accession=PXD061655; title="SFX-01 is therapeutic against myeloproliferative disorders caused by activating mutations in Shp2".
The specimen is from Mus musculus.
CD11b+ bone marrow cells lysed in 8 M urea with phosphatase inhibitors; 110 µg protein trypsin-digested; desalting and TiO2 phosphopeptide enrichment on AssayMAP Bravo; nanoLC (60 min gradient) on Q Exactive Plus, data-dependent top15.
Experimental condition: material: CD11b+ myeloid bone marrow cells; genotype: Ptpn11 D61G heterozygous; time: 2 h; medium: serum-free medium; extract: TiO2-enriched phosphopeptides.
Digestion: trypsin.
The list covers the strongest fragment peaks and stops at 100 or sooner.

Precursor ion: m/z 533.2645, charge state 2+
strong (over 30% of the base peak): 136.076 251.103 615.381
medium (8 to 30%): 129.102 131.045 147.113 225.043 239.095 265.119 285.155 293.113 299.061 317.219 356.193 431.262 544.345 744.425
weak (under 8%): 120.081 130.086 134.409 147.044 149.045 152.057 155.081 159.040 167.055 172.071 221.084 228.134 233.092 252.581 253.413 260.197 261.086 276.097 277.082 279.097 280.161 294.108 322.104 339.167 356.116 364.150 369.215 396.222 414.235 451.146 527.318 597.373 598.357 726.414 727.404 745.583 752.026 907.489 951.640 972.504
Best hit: (+43.01)-DYEALNGLK
ID confidence: fairly confident, 90%
PTMs: carbamylation on the N-terminus
Monoisotopic mass: 1064.5138 Da
Bonds covered: 8 of 8
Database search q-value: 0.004
Precursor neutral mass: 1064.514 Da
Residues whose order the peaks leave open: none
Ions assigned:
136.076 imm Y
615.381 y6+
744.425 y7+
544.345 y5+
317.219 y3+
147.113 y1+
431.262 y4+
131.045 a1+
293.113 internal YE
265.119 internal YE-CO
356.193 internal ALNG
285.155 internal LNG
129.102 y1-H2O+
322.104 b2+
159.040 b1+
414.235 y4-NH3+
726.414 y7-H2O+
130.086 y1-NH3+
451.146 b3+
907.489 y8+
260.197 y2+
172.071 internal NG
727.404 y7-NH3+
527.318 y5-NH3+
598.357 y6-NH3+
228.134 internal LN
364.150 internal YEA
294.108 a2+